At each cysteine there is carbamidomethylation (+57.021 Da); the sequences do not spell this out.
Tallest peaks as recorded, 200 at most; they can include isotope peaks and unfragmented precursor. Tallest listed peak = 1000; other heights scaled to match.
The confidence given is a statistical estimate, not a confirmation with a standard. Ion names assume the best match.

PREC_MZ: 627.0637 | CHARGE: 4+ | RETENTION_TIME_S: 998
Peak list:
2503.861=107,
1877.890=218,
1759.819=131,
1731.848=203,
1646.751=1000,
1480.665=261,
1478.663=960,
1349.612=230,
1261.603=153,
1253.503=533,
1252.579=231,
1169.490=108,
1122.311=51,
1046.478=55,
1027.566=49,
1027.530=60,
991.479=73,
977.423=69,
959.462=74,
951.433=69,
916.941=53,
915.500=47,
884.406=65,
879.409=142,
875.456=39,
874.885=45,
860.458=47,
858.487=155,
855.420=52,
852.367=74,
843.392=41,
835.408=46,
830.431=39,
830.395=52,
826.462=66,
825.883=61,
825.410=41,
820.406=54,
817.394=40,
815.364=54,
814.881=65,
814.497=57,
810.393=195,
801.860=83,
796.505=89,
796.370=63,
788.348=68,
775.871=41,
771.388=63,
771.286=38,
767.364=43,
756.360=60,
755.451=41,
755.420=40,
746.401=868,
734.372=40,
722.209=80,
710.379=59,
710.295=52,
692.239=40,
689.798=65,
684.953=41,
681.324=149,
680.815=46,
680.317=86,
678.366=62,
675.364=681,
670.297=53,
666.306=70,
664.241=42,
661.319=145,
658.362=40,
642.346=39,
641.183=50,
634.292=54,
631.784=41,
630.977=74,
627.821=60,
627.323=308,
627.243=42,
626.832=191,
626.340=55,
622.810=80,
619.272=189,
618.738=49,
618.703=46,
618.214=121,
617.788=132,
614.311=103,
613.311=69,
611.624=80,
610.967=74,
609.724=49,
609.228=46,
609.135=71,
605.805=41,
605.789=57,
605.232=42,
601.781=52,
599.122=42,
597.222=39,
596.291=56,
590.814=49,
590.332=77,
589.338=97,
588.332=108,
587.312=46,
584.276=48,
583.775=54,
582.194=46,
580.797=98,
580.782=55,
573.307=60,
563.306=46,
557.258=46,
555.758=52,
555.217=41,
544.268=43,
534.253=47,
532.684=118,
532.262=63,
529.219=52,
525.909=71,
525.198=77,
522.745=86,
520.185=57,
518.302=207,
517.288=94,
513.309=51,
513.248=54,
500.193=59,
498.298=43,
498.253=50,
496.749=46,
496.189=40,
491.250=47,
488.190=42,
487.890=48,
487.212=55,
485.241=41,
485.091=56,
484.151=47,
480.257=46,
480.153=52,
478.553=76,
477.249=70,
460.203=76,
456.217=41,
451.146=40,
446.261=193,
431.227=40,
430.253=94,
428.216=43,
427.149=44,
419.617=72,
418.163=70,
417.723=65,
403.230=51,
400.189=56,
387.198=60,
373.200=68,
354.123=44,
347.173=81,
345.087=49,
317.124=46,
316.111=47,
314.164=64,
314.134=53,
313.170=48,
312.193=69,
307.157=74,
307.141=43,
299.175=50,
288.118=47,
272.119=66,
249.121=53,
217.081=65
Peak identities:
y(4)+: 446.261
y(5)+ +A: 517.288
y(6)+ +A: 588.332
y(7)+ +S: 675.364
y(8)+ +A: 746.401
y(9)++ +L: 430.253
y(11)+ +PA: 1027.566
b(2)+ +TD: 217.081
b(3)+ +A: 288.118
b(5)+ +EA: 488.190
b(12)+: 1349.612
b(13)+ +E: 1478.663
b(14)++ +P: 788.348
b(14)+++: 525.909
b(15)+ +A: 1646.751
b(16)+ +L: 1759.819
b(17)+++ +A: 610.967
b(18)++ +S: 959.462
b(10)-H2O++: 522.745
b(12)-H2O++: 666.306
b(15)-H2O++: 814.881
b(15)-NH3++: 815.364
a(5)+: 460.203
a(16)+: 1731.848
parent-NH3++++: 622.810
int(DAE): 316.111
Possible sequences:
- TDAEAPHRPSTWEPALASAAEAVK (prob. 90%)
Formula: C109H169N31O37; Monoisotopic mass: 2504.2296 Da; Share of listed intensity explained: 34%; Protein: Ferredoxin (Amuc_1611, B2ULY7); Neutral mass: 2504.226 Da; Stretches of unproven order: T1-D2, E4-A5, P6-W12, E21-K24

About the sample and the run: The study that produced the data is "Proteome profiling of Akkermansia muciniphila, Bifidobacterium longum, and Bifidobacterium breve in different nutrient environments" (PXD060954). Organism: Akkermansia muciniphila ATCC BAA-835. Recorded for this sample: strain: ATCC BAA-835; treatment: monoculture; medium: BHI base medium; material: cell pellet; time: 24 h. Protein cleavage by trypsin. Source instrument: timsTOF Pro.